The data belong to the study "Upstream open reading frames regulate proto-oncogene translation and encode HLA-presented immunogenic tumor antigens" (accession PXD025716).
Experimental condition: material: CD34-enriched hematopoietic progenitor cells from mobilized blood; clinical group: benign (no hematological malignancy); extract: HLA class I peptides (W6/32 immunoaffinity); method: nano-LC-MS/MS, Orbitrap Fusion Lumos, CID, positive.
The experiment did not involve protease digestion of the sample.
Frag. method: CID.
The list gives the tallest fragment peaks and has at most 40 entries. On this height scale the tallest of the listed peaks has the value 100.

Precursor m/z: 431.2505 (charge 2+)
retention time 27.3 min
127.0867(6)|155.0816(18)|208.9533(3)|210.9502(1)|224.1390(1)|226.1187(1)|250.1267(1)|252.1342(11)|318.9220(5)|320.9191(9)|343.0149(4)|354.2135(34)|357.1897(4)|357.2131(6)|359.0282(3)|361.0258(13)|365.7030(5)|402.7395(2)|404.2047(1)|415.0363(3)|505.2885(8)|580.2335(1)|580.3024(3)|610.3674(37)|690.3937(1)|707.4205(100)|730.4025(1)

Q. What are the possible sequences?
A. GPPPRPQL
Est. probability: 0.99

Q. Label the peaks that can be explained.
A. a2 = 127.0867, b2 = 155.0816, a3 = 224.1390, internal PQ = 226.1187, b3 = 252.1342, y6^2+ = 354.2135, b7-NH3^2+ = 357.1897, y3 = 357.2131, b7^2+ = 365.7030, y7^2+ = 402.7395, b5 = 505.2885, y5 = 610.3674, y6-NH3 = 690.3937, y6 = 707.4205, b7 = 730.4025

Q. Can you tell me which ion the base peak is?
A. The signal at m/z 707.4205 is annotated y6: the last 6 residues (PPRPQL), charge 1+.

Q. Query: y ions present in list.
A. y3, y5, y6 and y7.

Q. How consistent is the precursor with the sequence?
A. That is an error of -0.5 ppm, since the calculated m/z is 431.2507.